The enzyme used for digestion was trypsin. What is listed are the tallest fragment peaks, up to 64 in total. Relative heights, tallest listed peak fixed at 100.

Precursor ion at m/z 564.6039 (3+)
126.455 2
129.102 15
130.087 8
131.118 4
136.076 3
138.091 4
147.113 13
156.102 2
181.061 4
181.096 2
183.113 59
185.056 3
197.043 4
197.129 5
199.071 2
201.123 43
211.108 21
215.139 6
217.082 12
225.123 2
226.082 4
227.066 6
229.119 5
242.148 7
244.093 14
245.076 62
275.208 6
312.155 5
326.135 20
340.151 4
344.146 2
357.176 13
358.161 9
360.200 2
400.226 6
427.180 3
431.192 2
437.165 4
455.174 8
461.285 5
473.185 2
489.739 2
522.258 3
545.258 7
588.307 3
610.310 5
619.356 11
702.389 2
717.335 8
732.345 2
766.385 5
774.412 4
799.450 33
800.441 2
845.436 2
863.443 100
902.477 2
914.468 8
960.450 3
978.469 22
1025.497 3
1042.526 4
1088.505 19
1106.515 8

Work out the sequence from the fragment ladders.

For precursor m/z 564.6039 and charge 3+: neutral mass 1690.790 Da.

Reading from the C-terminal end, the y series starts at water plus a proton (19.018):
y1 147.113: +128.095 = K
y2 275.208: +128.095 = K
y3 461.285: +186.077 = W
y5 619.356: +158.071 = a gap that could be A + S, or G + T
y6 766.385: +147.029 = M(+15.99)
y7 863.443: +97.058 = P
y8 978.469: +115.026 = D
y9 1106.515: +128.046 = Q
Remaining mass between the last y ion and MH+: 585.28 = a stretch that the mass alone does not identify

b series | from N-terminus | start H+ (1.007):
b2 229.119: +228.112 = a gap that could be D + L/I, or E + V, or M + P
b3 344.146: +115.027 = D
b4 473.185: +129.039 = E

Across the two ladders, b 473.185 to the complement of y 1106.515: 113.10 = L/I

The steps fix (228.112 Da)DELQDPM(ox)(158.071 Da)WKK, where a mass stands for residues that they leave open. Each L may be isoleucine.

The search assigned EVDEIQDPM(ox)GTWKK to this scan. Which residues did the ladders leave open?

- EV: calculated 228.111, observed 228.112
- GT: calculated 158.069, observed 158.071
Its calculated mass is 1690.787 Da, and the precursor gives 1690.790.

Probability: 99%
Annotated peaks: 129.102 y1-H2O+; 130.087 y1-NH3+; 147.113 y1+; 201.123 a2+; 211.108 b2-H2O+; 217.082 int. DE-CO; 227.066 int. DE-H2O; 229.119 b2+; 242.148 int. IQ; 244.093 int. QD; 245.076 int. DE; 275.208 y2+; 326.135 b3-H2O+; 340.151 int. DEI-H2O; 344.146 b3+; 357.176 int. IQD; 358.161 int. DEI; 455.174 b4-H2O+; 461.285 y3+; 473.185 b4+; 489.739 y8++; 545.258 y9-NH3++; 610.310 y10++; 619.356 y5+; 702.389 y6-CH4SO+; 717.335 int. PM(ox)GTWK; 732.345 y12++; 766.385 y6+; 799.450 y7-CH4SO+; 845.436 y7-H2O+; 863.443 y7+; 914.468 y8-CH4SO+; 960.450 y8-H2O+; 978.469 y8+; 1042.526 y9-CH4SO+; 1088.505 y9-H2O+; 1106.515 y9+